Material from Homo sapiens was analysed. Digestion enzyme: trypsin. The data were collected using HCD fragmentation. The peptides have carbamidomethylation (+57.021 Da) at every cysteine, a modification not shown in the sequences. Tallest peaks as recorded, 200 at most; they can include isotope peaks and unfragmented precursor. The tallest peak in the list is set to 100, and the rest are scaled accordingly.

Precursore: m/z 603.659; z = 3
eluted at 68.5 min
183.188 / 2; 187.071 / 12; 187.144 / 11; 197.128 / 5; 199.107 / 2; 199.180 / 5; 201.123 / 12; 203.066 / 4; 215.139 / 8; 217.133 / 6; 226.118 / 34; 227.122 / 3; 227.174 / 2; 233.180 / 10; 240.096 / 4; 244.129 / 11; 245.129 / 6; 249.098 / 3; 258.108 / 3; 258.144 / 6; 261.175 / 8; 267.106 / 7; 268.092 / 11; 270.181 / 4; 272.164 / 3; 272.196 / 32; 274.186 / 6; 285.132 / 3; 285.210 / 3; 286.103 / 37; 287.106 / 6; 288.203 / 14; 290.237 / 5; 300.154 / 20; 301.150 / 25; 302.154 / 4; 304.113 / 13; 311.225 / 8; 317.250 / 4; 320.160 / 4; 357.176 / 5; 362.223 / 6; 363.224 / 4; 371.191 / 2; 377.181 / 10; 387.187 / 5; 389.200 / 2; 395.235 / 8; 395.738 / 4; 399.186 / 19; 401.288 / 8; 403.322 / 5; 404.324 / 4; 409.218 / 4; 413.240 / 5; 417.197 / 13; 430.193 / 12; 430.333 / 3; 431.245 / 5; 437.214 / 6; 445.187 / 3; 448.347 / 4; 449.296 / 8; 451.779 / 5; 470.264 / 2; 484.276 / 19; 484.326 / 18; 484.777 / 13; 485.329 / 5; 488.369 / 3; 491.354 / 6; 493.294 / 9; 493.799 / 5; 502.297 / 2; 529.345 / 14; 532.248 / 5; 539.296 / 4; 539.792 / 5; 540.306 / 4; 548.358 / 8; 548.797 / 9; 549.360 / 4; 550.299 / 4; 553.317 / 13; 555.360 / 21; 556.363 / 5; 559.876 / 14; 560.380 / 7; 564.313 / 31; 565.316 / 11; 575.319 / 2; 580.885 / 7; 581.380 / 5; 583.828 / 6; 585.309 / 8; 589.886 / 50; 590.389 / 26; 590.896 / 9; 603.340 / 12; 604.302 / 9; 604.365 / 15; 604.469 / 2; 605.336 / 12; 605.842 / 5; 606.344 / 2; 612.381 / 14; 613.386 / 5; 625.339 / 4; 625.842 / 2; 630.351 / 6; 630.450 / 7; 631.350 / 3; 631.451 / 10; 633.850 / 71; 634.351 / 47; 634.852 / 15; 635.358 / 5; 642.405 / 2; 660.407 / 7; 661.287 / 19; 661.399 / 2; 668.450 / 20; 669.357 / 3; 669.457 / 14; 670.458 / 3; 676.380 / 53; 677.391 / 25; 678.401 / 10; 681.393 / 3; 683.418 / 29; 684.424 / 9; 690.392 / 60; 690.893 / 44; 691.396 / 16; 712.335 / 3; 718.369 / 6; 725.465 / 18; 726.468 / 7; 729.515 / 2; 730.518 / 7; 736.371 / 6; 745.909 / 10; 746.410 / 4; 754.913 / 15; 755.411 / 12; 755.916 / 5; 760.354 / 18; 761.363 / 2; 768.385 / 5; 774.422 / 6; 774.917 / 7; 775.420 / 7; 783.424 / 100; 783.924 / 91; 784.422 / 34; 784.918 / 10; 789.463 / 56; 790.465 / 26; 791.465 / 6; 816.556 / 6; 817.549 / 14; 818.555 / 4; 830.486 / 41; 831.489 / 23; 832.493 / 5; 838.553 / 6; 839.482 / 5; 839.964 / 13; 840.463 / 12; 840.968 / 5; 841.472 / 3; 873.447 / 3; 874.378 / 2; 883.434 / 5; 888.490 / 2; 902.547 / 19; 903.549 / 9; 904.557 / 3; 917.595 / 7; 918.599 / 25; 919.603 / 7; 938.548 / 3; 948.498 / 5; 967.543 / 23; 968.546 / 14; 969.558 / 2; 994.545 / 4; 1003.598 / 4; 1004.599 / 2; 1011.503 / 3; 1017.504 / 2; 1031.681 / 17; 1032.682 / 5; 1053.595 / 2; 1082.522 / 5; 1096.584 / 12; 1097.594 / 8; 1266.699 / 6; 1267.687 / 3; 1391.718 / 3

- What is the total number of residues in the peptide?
  The peptide is 16 residues long.

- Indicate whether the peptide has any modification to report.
  Yep: carbamylation on the N-terminus.

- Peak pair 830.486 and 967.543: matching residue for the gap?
  The spacing comes out at 137.057. That corresponds to histidine (H), residue mass 137.059.

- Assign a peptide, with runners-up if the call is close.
  [Carbamyl]-SLGELGLEHFQAPLVR - secure

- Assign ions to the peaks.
  226.118 = b2-H2O, 227.122 = b2-H2O isotope, 244.129 = b2, 274.186 = y2, 300.154 = internal LGE, 301.150 = b3, 302.154 = b3 isotope, 357.176 = internal GELG, 413.240 = internal LGEL, 430.193 = b4, 437.214 = internal GLEH, 484.276 = y8++, 484.326 = y4, 484.777 = y8++ isotope, 485.329 = y4 isotope, 539.792 = y9-H2O++, 548.797 = y9++, 555.360 = y5, 556.363 = y5 isotope, 605.336 = y10++, 605.842 = y10++ isotope, 606.344 = y10++ 2nd isotope, 625.339 = y11-NH3++, 625.842 = y11-NH3++ isotope, 633.850 = y11++, 634.351 = y11++ isotope, 634.852 = y11++ 2nd isotope, 635.358 = y11++ 3rd isotope, 681.393 = y12-H2O++, 683.418 = y6, 684.424 = y6 isotope, 690.392 = y12++, 690.893 = y12++ isotope, 691.396 = y12++ 2nd isotope, 745.909 = y13-H2O++, 746.410 = y13-H2O++ isotope, 754.913 = y13++, 755.411 = y13++ isotope, 755.916 = y13++ 2nd isotope, 774.422 = y14-H2O++, 774.917 = y14-NH3++, 775.420 = y14-NH3++ isotope, 783.424 = y14++, 783.924 = y14++ isotope, 784.422 = y14++ 2nd isotope, 784.918 = y14++ 3rd isotope, 830.486 = y7, 831.489 = y7 isotope, 832.493 = y7 2nd isotope, 839.964 = y15++, 840.463 = y15++ isotope, 840.968 = y15++ 2nd isotope, 841.472 = y15++ 3rd isotope, 967.543 = y8, 968.546 = y8 isotope, 969.558 = y8 2nd isotope, 1096.584 = y9, 1097.594 = y9 isotope, 1266.699 = y11

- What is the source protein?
  Opioid growth factor receptor (OGFR, Q9NZT2), residues 219 to 234.

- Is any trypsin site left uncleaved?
  None present.